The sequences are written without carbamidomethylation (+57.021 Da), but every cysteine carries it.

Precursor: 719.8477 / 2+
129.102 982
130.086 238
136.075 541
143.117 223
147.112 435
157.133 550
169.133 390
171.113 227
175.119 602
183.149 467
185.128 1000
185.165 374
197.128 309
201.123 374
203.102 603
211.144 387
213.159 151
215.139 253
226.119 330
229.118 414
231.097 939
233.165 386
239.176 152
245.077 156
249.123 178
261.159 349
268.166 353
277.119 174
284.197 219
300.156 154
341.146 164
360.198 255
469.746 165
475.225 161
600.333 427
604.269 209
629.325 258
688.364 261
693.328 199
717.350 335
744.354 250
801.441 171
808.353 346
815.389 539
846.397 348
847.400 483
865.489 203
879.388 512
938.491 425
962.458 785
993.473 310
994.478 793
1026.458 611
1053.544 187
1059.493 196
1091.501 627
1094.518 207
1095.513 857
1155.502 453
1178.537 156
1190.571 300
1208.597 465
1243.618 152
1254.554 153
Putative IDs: no confident match
Neutral mass: 1437.681 Da

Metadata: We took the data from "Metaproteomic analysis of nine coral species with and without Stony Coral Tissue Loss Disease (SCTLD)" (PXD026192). Sample details: organism: Meandrina meandrites; material: coral nubbin (tissue with skeleton). Digestion enzyme: trypsin. Measured on Orbitrap Fusion Lumos.